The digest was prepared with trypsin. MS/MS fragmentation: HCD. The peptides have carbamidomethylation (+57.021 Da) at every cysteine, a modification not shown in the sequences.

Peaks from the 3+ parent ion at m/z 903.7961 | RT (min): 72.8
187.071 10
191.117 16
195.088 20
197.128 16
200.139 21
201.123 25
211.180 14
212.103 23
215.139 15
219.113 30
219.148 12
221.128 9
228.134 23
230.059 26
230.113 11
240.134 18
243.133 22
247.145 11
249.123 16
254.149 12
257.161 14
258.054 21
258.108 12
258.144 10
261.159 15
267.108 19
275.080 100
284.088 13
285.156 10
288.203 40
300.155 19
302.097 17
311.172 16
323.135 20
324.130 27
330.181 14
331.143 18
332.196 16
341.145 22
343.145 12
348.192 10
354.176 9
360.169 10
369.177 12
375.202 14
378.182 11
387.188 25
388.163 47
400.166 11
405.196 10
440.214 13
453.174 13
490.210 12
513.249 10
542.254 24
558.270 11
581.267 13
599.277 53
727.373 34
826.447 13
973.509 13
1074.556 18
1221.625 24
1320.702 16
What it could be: no confident match